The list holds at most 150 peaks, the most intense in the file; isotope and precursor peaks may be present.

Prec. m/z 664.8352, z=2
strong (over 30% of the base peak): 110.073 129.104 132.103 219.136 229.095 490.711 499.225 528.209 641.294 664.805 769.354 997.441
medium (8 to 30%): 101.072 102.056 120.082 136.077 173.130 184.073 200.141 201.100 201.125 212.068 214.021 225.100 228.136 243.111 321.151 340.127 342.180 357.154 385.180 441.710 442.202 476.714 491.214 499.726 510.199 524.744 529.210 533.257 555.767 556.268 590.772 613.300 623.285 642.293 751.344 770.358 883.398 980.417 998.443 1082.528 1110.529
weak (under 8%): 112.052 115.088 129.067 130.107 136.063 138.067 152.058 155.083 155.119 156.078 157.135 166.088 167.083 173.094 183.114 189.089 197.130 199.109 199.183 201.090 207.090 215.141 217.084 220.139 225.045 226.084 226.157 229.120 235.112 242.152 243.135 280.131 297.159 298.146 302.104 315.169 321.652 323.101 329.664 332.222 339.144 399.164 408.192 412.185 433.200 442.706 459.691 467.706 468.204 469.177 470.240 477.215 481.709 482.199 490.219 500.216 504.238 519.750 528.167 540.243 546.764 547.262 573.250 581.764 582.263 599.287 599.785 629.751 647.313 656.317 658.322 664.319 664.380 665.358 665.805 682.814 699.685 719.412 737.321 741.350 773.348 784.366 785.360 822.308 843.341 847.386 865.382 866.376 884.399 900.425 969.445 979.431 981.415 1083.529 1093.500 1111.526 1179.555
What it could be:
* HSSSEIQNNISL (99%)
Molecular formula: C54H89N17O22
Error: +14.3 ppm
Matched intensity: 67%
Source protein: Protein TANC2 (TANC2, Q9HCD6)
Residues: 619-630
Species: Homo sapiens
Observed mass: 1327.656 Da
Peak labels: 219.136 -> y2 | 997.441 -> b9 | 641.294 -> b6 | 499.225 -> b9^2 | 110.073 -> Imm-H | 528.209 -> b5 | 769.354 -> b7 | 132.103 -> y1 | 229.095 -> int(NN) | 490.711 -> b9-NH3^2 | 201.125 -> y2-H2O | 225.100 -> b2 | 883.398 -> b8 | 998.443 -> b9 isotope | 555.767 -> b10^2 | 499.726 -> b9^2 isotope | 101.072 -> Imm-Q | 1110.529 -> b10 | 442.202 -> b8^2 | 623.285 -> b6-H2O | 613.300 -> a6 | 491.214 -> b9-NH3^2 isotope | 770.358 -> b7 isotope | 642.293 -> b6 isotope | 200.141 -> int(NI-CO) | 980.417 -> b9-NH3 | 590.772 -> b11-NH3^2 | 228.136 -> int(NI) | 385.180 -> b7^2 | 342.180 -> int(NNI) | 529.210 -> b5 isotope | 321.151 -> b6^2 | 510.199 -> b5-H2O | 102.056 -> Imm-E | 243.111 -> int(QN) | 556.268 -> b10^2 isotope | 357.154 -> int(QNN) | 201.100 -> int(NN-CO) | 1082.528 -> a10 | 751.344 -> b7-H2O | 884.399 -> b8 isotope | 1111.526 -> b10 isotope | 979.431 -> b9-H2O | 969.445 -> a9 | 220.139 -> y2 isotope | 490.219 -> b9-H2O^2 | 546.764 -> b10-H2O^2 | 297.159 -> int(NIS-H2O) | 242.152 -> int(IQ) | 217.084 -> int(SE) | 1093.500 -> b10-NH3 | 321.652 -> b6^2 isotope | 547.262 -> b10-H2O^2 isotope | 243.135 -> int(EI) | 470.240 -> int(IQNN) | 599.287 -> b11^2 | 207.090 -> b2-H2O | 315.169 -> int(NIS) | 599.785 -> b11^2 isotope | 981.415 -> b9-NH3 isotope | 500.216 -> a5 | 741.350 -> a7 | 1083.529 -> a10 isotope | 1179.555 -> b11-H2O | 189.089 -> int(SE-CO) | 656.317 -> prec-NH3^2 | 866.376 -> b8-NH3 | 215.141 -> int(EI-CO) | 433.200 -> b8-H2O^2 | 442.706 -> b8^2 isotope | 865.382 -> b8-H2O | 332.222 -> y3 | 399.164 -> b4

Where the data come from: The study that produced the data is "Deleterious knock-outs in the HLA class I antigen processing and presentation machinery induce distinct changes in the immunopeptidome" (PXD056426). Organism of origin: Homo sapiens. Sample details: strain: HAP1; material: cultured cells; extract: HLA class I immunopeptides (W6/32 immunoprecipitation). Sample preparation did not include digestion with a protease. Acquisition: HCD on Q Exactive HF.